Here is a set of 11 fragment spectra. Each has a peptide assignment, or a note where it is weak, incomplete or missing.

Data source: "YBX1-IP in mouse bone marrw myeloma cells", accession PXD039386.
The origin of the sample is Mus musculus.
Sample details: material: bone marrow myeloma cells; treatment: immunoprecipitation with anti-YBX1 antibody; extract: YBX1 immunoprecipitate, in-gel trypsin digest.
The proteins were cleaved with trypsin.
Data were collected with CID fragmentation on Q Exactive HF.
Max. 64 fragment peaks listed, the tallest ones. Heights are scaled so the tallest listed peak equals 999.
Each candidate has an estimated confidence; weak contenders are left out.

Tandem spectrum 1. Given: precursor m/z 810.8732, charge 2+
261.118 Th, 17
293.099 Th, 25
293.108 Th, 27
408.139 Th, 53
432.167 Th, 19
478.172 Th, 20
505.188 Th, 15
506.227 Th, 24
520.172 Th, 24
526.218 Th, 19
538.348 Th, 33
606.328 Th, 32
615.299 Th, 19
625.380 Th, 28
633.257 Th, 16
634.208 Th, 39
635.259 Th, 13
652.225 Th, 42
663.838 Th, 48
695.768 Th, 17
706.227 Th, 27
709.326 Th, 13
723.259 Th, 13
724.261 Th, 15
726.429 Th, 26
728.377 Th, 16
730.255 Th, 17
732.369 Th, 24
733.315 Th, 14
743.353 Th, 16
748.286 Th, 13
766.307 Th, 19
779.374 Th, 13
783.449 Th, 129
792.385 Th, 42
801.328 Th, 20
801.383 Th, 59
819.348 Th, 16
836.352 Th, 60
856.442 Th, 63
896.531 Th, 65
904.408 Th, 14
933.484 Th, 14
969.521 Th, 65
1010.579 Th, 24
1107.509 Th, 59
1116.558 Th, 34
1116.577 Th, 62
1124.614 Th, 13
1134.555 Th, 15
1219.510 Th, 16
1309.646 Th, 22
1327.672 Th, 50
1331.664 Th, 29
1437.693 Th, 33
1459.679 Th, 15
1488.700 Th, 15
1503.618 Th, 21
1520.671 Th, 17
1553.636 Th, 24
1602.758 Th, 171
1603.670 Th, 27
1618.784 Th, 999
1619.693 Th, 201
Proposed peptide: KLEEDQIIM(+15.99)EDQN, 0.90
Fragment annotation:
261.118 → y2
505.188 → y4
652.225 → y5
615.299 → b5
743.353 → b6
856.442 → b7
969.521 → b8
1116.558 → b9
1488.700 → b12
634.208 → y5-H2O
748.286 → y6-NH3

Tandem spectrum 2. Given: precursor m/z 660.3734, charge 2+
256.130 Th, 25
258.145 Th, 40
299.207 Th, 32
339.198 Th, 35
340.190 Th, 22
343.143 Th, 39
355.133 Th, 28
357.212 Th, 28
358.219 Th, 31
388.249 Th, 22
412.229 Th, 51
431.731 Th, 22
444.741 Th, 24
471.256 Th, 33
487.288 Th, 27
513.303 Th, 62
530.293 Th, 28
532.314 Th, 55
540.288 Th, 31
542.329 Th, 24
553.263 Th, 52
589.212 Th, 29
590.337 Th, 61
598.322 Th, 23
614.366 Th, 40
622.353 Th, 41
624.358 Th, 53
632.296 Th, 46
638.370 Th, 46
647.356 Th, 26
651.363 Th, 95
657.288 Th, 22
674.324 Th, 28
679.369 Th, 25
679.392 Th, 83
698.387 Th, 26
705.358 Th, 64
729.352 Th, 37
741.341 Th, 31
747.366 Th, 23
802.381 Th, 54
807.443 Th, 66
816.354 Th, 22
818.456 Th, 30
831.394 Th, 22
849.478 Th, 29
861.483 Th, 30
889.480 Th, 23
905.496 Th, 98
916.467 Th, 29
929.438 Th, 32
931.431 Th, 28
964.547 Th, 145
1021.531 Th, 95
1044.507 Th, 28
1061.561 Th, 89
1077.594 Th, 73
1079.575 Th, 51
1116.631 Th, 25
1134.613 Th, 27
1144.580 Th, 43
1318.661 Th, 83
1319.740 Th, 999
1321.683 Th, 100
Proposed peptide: GKLD(+57.02)VQFSGLAK, 0.30; or other, 0.70
Fragment annotation:
388.249 → y4
622.353 → y6
849.478 → y8
1021.531 → y9
1134.613 → y10
299.207 → b3
471.256 → b4
698.387 → b6
651.363 → precursor-H2O++

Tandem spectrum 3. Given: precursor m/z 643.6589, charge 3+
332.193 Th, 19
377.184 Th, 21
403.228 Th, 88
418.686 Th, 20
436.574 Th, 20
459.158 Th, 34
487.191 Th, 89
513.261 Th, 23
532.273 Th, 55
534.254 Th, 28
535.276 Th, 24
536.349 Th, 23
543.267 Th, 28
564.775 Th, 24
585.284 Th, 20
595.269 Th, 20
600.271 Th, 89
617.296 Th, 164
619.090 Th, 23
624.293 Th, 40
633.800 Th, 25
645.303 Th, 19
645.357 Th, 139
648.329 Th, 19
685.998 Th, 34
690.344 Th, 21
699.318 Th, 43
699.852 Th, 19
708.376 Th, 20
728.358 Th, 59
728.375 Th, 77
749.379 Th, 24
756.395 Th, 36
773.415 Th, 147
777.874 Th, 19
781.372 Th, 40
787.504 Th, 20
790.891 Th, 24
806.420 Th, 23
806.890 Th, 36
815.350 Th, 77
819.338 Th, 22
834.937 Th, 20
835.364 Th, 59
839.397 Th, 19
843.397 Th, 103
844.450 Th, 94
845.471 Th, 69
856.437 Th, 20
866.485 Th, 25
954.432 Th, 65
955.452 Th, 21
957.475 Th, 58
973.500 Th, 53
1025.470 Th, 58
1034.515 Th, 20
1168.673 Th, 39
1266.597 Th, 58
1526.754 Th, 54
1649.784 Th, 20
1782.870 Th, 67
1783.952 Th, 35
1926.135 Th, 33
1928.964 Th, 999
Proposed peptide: M(+15.99)EID(-18.01)LKDLEAQIEAANK, 0.50; or M(+15.99)E(-18.01)IDLKDLEAQIEAANK, 0.35; or other, 0.15
Fragment annotation for the first candidate:
332.193 → y3
403.228 → y4
532.273 → y5
645.357 → y6
773.415 → y7
844.450 → y8
973.500 → y9
487.191 → b4
600.271 → b5
728.358 → b6
843.397 → b7
543.267 → b9++
1526.754 → b13
1782.870 → b16
756.395 → y7-NH3
535.276 → y10-NH3++
534.254 → b9-H2O++
1266.597 → b11-H2O
633.800 → b11-H2O++
690.344 → b12-H2O++
790.891 → b14-NH3++
1928.964 → precursor

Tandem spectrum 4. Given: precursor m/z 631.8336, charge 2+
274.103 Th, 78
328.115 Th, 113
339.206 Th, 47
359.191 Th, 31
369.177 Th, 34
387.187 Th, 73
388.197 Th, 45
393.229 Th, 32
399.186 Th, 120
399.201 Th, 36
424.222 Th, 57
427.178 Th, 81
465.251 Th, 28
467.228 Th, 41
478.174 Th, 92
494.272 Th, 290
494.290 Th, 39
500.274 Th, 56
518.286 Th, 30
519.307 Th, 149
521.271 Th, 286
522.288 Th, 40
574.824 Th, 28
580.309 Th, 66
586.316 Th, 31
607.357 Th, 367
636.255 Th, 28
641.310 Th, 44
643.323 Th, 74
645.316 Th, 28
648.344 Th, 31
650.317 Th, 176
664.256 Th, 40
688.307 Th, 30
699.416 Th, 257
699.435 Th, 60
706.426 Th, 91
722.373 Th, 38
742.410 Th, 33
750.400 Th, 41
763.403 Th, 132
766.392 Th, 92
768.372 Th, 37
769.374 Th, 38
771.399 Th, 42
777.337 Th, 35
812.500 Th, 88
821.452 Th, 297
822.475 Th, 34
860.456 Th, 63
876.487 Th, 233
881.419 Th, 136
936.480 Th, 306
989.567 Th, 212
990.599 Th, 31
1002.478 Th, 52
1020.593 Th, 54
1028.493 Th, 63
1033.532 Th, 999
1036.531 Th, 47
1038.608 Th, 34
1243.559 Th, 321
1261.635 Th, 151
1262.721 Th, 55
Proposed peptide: (+57.02)-TDLLLEPYNK, 0.45; or TD(+57.02)LLLEPYNK, 0.30; or other, 0.25
Fragment annotation for the first candidate:
424.222 → y3
521.271 → y4
650.317 → y5
763.403 → y6
876.487 → y7
989.567 → y8
274.103 → b2
387.187 → b3
500.274 → b4
742.410 → b6
369.177 → b3-H2O
821.452 → b7-H2O
359.191 → a3

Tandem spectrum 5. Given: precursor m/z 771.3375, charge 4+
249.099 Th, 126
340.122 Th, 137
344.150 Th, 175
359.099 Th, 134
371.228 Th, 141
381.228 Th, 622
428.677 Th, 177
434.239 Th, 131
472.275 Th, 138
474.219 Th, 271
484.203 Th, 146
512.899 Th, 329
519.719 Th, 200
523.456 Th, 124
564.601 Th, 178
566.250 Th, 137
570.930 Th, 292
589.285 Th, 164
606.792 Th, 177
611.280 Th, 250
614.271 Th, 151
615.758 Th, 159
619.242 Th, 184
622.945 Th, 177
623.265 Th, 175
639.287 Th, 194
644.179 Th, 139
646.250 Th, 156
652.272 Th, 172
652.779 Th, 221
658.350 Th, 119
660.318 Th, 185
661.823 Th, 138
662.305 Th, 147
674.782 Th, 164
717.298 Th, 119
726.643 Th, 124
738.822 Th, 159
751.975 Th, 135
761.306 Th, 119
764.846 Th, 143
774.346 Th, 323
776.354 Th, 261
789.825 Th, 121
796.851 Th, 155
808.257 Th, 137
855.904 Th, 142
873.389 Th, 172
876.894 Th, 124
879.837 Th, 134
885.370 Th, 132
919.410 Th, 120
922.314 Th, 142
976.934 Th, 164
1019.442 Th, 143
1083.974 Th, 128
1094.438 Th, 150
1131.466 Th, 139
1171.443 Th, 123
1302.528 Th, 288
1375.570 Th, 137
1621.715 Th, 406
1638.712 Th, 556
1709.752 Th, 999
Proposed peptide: LKTEN(+0.98)AGDQHGGGGGGGSGAAGGGGGENYDDPHK, 0.80; or other, 0.20
Fragment annotation:
381.228 → y3
611.280 → y5
774.346 → y6
1131.466 → y10
566.250 → y10++
623.265 → y12++
1302.528 → y13
472.275 → b4
658.350 → b6
662.305 → b14++
1638.712 → b19
1709.752 → b20
919.410 → b22++
1171.443 → y11-NH3
738.822 → b17-H2O++
1621.715 → b19-NH3
474.219 → internal KTEN(+0.98)

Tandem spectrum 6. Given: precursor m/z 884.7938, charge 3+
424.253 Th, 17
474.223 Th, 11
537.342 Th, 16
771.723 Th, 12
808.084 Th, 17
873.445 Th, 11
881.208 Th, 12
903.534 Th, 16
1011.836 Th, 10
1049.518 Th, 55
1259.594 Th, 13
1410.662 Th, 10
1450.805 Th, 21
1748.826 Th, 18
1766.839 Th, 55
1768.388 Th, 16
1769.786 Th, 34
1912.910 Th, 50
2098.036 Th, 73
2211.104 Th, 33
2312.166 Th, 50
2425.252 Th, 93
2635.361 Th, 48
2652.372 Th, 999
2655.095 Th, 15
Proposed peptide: IQVTLGEHNIDVLEGNEQFINAAK, 0.40; or other, 0.60
Fragment annotation:
2098.036 → y19
1049.518 → y19++
2211.104 → y20
2312.166 → y21
424.253 → b4-H2O
537.342 → b5-H2O
2652.372 → precursor

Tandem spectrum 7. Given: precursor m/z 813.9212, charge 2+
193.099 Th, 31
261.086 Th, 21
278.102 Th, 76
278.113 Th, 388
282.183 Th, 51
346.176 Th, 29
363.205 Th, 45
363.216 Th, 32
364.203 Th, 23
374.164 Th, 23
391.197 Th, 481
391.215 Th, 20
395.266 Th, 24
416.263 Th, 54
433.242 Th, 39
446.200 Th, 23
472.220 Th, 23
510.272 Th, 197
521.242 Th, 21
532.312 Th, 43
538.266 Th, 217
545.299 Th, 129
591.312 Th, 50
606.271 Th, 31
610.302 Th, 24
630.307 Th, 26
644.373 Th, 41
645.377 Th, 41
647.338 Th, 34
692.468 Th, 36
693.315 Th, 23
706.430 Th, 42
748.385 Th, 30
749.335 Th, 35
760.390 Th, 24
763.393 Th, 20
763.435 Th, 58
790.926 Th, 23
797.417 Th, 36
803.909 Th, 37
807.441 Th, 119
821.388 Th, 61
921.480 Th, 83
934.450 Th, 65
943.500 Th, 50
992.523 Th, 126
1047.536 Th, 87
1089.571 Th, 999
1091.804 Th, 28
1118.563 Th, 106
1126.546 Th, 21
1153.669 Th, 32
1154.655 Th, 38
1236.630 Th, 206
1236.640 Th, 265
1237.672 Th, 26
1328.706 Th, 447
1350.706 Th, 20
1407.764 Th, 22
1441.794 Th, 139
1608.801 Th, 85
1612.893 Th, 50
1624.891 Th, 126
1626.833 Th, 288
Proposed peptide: (+57.02)-YGLFPANYVELRQ, 0.70; or other, 0.30
Fragment annotation:
416.263 → y3
545.299 → y4
644.373 → y5
807.441 → y6
921.480 → y7
992.523 → y8
1089.571 → y9
1236.640 → y10
278.113 → b2
391.197 → b3
538.266 → b4
610.302 → y10-NH3++
193.099 → a1
363.205 → a3
510.272 → a4
1626.833 → precursor

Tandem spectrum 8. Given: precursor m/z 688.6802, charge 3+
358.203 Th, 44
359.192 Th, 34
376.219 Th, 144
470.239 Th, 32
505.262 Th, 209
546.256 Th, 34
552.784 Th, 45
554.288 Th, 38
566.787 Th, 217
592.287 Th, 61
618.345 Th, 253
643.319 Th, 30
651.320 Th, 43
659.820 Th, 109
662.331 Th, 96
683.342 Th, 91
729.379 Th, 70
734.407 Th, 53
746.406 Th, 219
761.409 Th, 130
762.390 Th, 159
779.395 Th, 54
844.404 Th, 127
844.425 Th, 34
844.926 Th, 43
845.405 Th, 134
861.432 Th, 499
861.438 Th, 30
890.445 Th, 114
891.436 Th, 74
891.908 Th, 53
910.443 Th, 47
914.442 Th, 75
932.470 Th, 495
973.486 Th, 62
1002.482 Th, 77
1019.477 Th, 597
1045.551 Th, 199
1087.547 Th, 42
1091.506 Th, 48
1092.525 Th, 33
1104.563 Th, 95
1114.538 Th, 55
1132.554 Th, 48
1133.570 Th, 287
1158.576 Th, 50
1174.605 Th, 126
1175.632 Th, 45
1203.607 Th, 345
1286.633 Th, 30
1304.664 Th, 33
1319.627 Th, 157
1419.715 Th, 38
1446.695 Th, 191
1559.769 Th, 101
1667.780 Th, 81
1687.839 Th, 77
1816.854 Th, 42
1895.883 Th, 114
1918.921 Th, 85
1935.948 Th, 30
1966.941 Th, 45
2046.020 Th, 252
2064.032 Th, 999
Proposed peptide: QKHSQAVE(-18.01)ELADQLEQTK, 0.55; or QKHSQAVEE(-18.01)LADQLEQTK, 0.35
Fragment annotation for the first candidate:
376.219 → y3
505.262 → y4
618.345 → y5
746.406 → y6
861.432 → y7
932.470 → y8
1045.551 → y9
1174.605 → y10
643.319 → y11++
1935.948 → y17
890.445 → b8
1019.477 → b9
1132.554 → b10
566.787 → b10++
1203.607 → b11
659.820 → b12++
1446.695 → b13
1559.769 → b14
844.926 → b15++
1816.854 → b16
358.203 → y3-H2O
359.192 → y3-NH3
729.379 → y6-NH3
844.404 → y7-NH3
914.442 → y8-H2O
1918.921 → y17-NH3
592.287 → b5-NH3
662.331 → b6-H2O
761.409 → b7-H2O
762.390 → b7-NH3
1002.482 → b9-NH3
651.320 → b12-NH3++
2064.032 → precursor
845.405 → y7-NH3 13C

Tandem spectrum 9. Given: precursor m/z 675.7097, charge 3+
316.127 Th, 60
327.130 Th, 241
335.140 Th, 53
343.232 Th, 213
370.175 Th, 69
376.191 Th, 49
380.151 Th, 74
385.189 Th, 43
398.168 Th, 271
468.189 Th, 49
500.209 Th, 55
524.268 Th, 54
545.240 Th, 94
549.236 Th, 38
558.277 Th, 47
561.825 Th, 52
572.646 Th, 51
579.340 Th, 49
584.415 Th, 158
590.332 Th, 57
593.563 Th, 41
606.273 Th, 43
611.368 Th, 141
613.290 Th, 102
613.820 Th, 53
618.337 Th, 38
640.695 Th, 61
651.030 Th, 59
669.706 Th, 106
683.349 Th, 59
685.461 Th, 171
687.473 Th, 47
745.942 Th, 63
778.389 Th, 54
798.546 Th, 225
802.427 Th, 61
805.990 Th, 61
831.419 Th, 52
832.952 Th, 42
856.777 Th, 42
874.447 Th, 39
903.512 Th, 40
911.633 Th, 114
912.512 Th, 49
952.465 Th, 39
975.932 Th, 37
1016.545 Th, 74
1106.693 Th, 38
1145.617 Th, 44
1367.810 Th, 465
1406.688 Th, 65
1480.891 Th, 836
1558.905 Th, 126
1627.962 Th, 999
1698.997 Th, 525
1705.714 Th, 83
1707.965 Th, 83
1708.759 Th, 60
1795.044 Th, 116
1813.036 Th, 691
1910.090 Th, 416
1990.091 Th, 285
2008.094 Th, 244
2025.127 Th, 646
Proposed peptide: DPNAFLFDH(+57.02)LLTLKPVK, 0.60; or DPNAFLFD(+57.02)HLLTLKPVK, 0.15; or other, 0.25
Fragment annotation for the first candidate:
343.232 → y3
584.415 → y5
685.461 → y6
798.546 → y7
911.633 → y8
1367.810 → y11
1480.891 → y12
1627.962 → y13
1698.997 → y14
1813.036 → y15
1910.090 → y16
327.130 → b3
398.168 → b4
545.240 → b5
1795.044 → y15-H2O
549.236 → b9-NH3++
832.952 → b14-H2O++
370.175 → a4
669.706 → precursor-H2O+++
2025.127 → precursor

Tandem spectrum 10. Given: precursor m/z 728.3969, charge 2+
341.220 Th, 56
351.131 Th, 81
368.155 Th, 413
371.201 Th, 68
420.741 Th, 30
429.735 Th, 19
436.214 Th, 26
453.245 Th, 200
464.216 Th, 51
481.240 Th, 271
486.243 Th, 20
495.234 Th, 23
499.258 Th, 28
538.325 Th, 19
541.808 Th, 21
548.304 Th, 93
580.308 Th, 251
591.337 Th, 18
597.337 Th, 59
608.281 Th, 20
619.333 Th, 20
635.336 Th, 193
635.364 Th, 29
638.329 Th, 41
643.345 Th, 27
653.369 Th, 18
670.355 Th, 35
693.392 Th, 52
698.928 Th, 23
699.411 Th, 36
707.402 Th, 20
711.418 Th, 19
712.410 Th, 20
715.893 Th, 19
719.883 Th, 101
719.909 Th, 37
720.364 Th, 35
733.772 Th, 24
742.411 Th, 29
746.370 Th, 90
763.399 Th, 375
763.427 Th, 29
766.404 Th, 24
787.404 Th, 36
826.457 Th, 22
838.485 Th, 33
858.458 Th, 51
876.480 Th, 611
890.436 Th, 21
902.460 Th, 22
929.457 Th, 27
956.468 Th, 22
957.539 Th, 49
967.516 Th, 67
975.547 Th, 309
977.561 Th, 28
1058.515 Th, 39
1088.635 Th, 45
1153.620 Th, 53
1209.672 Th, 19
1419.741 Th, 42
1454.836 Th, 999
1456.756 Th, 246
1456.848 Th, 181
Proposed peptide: (-18.01)-EQQIVIQSSGGLSK, 0.40; or other, 0.60
Fragment annotation:
548.304 → y6
635.336 → y7
763.399 → y8
876.480 → y9
975.547 → y10
1088.635 → y11
368.155 → b3
481.240 → b4
580.308 → b5
693.392 → b6
746.370 → y8-NH3
429.735 → y9-H2O++
957.539 → y10-H2O
351.131 → b3-NH3
464.216 → b4-NH3
453.245 → a4
719.883 → precursor-NH3++
341.220 → internal QIV

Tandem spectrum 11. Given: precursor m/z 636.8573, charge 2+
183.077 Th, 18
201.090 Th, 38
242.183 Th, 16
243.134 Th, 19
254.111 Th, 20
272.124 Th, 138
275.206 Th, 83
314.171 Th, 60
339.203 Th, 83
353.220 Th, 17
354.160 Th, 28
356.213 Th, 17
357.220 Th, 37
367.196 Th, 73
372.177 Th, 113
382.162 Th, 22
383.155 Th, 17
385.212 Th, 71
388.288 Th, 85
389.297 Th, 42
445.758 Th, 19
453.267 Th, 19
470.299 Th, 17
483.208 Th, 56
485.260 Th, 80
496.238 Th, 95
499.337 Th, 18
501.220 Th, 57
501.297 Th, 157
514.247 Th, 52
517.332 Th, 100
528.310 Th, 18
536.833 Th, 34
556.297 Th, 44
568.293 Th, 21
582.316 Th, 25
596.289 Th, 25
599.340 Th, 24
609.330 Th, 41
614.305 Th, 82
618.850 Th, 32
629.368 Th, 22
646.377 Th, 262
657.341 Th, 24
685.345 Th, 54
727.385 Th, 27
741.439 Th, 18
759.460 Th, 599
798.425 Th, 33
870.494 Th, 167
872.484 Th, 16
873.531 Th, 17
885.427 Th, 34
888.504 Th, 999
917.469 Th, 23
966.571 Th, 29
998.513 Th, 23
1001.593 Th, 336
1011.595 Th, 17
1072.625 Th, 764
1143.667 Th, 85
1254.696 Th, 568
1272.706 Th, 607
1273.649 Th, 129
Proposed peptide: EAALELEELKK, 0.99
Fragment annotation:
275.206 → y2
388.288 → y3
517.332 → y4
646.377 → y5
759.460 → y6
888.504 → y7
1001.593 → y8
501.297 → y8++
1072.625 → y9
1143.667 → y10
201.090 → b2
272.124 → b3
385.212 → b4
514.247 → b5
885.427 → b8
998.513 → b9
741.439 → y6-H2O
870.494 → y7-H2O
528.310 → y9-NH3++
183.077 → b2-H2O
254.111 → b3-H2O
367.196 → b4-H2O
496.238 → b5-H2O
609.330 → b6-H2O
1272.706 → precursor
243.134 → internal LE
314.171 → internal ALE
372.177 → internal ELE
485.260 → internal LELE
501.220 → internal ELEE